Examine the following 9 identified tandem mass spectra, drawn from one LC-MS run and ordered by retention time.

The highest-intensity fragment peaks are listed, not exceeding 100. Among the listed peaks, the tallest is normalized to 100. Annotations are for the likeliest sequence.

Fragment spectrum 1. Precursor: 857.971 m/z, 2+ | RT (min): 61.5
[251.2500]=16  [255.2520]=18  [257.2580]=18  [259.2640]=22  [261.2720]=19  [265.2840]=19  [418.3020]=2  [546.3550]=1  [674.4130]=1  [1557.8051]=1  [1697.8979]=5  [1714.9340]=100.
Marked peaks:
m/z 1714.93: parent+
m/z 418.30: b(1)+
m/z 546.36: b(2)+
m/z 674.41: b(4)+
Interpretation: [TMTpro]-LQGATC[Carbamidomethyl]TNNK[TMTpro]
Estimated probability: 90%
Next best: none close

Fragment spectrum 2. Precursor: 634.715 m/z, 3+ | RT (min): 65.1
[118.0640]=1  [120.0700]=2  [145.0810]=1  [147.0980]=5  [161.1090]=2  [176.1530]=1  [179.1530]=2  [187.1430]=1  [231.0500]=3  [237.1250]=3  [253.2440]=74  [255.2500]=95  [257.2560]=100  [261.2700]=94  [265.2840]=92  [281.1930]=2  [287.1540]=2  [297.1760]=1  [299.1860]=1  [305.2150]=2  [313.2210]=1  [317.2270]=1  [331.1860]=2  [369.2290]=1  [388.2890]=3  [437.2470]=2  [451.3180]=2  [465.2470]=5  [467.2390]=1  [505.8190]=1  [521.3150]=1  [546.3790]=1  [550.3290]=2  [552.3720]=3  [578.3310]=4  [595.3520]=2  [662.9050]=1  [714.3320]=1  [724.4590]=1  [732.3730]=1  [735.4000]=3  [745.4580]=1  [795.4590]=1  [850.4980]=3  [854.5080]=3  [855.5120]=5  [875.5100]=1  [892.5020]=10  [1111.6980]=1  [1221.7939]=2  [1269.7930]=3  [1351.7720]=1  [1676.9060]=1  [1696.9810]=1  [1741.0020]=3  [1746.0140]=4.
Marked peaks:
m/z 892.50: y(5)+
m/z 465.25: b(1)+
m/z 578.33: b(2)+
m/z 552.37: y(2)+
m/z 305.22: intact tag
m/z 451.32: y(1)+
m/z 437.25: a(1)+
m/z 550.33: a(2)+
m/z 795.46: y(4)+
m/z 662.91: y(6)++
m/z 505.82: b(3)++
Interpretation: [TMTpro]-C[Carbamidomethyl]IK[TMTpro]PNETK[TMTpro]
Estimated probability: 90%
Next best: none close

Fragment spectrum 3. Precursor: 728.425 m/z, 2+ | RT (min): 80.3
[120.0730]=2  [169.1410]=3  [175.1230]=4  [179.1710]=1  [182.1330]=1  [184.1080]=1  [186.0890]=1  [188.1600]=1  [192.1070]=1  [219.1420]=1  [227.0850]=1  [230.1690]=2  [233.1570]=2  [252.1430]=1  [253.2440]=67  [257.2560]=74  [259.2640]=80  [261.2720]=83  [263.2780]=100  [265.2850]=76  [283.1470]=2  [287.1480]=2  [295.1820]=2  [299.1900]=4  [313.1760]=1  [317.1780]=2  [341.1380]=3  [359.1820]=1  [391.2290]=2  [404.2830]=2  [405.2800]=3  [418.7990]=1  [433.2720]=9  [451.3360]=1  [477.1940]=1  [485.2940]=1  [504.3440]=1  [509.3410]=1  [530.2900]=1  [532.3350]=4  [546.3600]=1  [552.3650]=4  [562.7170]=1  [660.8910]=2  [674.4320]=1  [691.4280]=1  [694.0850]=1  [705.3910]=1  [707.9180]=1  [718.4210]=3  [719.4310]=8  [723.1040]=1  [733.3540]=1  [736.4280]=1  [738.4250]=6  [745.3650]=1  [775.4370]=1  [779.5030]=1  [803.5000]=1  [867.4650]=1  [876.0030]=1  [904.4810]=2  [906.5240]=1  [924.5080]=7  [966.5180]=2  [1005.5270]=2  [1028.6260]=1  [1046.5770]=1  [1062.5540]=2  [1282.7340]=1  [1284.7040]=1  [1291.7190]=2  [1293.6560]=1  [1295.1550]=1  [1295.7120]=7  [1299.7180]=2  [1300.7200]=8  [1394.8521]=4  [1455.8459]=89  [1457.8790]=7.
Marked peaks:
m/z 1455.85: parent+
m/z 433.27: b(1)+
m/z 924.51: y(5)+
m/z 738.43: y(4)+
m/z 552.37: y(2)+
m/z 532.34: b(2)+
m/z 405.28: a(1)+
m/z 718.42: b(3)+
m/z 904.48: b(5)+
m/z 1005.53: b(6)+
m/z 775.44: b(4)+
m/z 504.34: a(2)+
Interpretation: [TMTpro]-QVWGETK[TMTpro]
Estimated probability: 90%
Next best: none close

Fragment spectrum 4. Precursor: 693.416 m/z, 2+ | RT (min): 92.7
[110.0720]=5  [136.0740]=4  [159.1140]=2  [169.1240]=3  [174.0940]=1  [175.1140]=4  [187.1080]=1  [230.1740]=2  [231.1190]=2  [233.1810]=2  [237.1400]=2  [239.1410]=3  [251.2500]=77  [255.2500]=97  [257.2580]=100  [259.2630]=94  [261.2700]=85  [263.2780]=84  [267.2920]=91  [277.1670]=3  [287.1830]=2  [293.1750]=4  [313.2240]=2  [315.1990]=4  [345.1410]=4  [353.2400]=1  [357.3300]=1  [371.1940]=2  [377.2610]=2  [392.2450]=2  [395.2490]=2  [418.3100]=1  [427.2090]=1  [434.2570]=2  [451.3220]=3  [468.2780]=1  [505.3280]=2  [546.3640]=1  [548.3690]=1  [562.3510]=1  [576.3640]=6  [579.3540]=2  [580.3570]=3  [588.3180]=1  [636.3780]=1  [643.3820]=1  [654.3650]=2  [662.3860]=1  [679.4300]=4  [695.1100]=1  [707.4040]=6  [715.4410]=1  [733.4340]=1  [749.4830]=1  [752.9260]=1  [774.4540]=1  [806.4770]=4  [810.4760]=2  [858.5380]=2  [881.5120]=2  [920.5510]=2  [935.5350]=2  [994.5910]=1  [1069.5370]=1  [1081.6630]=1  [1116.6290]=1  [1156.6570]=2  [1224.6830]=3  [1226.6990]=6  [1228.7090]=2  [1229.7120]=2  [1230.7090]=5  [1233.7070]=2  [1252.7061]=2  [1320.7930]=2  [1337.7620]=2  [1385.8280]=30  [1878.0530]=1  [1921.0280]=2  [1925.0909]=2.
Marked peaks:
m/z 1385.83: parent+
m/z 576.36: b(3)+
m/z 707.40: b(4)+
m/z 806.48: b(5)+
m/z 679.43: y(3)+
m/z 451.32: y(1)+
m/z 580.36: y(2)+
m/z 392.25: b(1)+
m/z 810.48: y(4)+
m/z 881.51: y(5)+
m/z 935.54: b(6)+
m/z 505.33: b(2)+
m/z 562.35: y(2)-H2O+
m/z 994.59: y(6)+
m/z 548.37: a(3)+
Interpretation: [TMTpro]-SLAMVEK[TMTpro]
Estimated probability: 90%
Next best: none close
Organism: Cricetulus griseus

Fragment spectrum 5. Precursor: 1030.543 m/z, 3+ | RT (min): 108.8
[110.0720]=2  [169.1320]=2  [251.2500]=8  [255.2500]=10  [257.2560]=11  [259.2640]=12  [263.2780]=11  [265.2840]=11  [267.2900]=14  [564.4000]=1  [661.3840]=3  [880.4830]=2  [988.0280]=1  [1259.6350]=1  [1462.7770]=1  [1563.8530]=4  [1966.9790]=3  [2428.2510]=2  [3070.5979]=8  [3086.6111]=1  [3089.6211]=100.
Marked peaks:
m/z 3089.62: parent+
m/z 1563.85: y(12)+
m/z 1966.98: b(16)+
m/z 661.38: b(3)+
m/z 880.48: y(14)++
m/z 110.07: imm H
m/z 1462.78: y(11)+
m/z 988.03: y(17)++
m/z 1259.64: b(9)+
m/z 564.40: y(2)+
Interpretation: [TMTpro]-NIEPELDGSAPVTSHDSSTNGLIK[TMTpro]
Estimated probability: 90%
Next best: none close

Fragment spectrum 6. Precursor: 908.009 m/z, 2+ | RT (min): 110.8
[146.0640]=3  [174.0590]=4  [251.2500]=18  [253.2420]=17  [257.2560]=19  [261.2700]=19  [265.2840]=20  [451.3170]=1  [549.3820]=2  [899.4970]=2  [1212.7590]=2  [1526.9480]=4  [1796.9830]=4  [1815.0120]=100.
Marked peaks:
m/z 1815.01: parent+
m/z 174.06: b(1)+
m/z 1526.95: y(8)+
m/z 146.06: a(1)+
m/z 1212.76: y(5)+
m/z 899.50: parent-NH3++
m/z 451.32: y(1)+
Interpretation: [Acetyl]-MDNLSDTLK[TMTpro]K[TMTpro]
Estimated probability: 90%
Next best: none close
Organism: Cricetulus griseus

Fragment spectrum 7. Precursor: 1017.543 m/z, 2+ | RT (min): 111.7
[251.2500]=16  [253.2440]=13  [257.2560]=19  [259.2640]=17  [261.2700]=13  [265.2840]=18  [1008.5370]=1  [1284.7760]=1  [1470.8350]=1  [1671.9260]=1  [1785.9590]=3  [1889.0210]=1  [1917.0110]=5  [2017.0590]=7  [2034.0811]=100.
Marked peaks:
m/z 2034.08: parent+
m/z 1917.01: b(12)+
m/z 1785.96: b(11)+
m/z 1470.84: b(8)+
m/z 1671.93: b(10)+
m/z 1284.78: b(6)+
m/z 1008.54: parent-H2O++
Interpretation: [TMTpro]-SFVDK[TMTpro]VGESNNMV
Estimated probability: 90%
Next best: none close
Organism: Cricetulus griseus

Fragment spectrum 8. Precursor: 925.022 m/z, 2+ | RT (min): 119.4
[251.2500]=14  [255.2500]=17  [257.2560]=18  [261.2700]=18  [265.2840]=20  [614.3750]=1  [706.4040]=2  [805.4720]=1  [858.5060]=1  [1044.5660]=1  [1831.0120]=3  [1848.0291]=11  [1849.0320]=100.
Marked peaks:
m/z 1849.03: parent+
m/z 706.40: b(5)+
m/z 1044.57: y(6)+
m/z 805.47: b(6)+
m/z 858.51: y(4)+
Interpretation: [TMTpro]-GTGSVVGELMYK[TMTpro]
Estimated probability: 90%
Next best: none close

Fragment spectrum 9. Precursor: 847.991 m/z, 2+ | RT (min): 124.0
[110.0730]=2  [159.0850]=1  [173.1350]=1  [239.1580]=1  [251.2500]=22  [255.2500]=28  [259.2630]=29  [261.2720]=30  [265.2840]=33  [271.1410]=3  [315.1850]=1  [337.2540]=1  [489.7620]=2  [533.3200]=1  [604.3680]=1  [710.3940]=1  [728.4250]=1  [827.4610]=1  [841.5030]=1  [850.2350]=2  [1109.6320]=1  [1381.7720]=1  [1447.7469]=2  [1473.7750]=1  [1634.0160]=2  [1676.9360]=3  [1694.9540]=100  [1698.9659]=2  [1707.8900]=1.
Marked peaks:
m/z 1694.95: parent+
m/z 533.32: b(2)+
m/z 841.50: y(4)+
m/z 728.43: y(3)+
m/z 604.37: b(3)+
Interpretation: [TMTpro]-DLASYLNYK[TMTpro]
Estimated probability: 90%
Next best: none close

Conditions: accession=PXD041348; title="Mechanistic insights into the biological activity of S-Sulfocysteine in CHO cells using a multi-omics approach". This sample is of Cricetulus griseus origin. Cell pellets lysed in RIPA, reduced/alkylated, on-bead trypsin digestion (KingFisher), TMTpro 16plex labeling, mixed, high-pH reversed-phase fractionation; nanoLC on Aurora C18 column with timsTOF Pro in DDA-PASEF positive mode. Experimental condition: run type: fraction series; strain: CHO-K1 GS; material: cells; extract: tryptic peptides, high pH reversed-phase fraction; fraction: fraction 3. The digesting enzyme was trypsin. The instrument in this experiment was timsTOF Pro.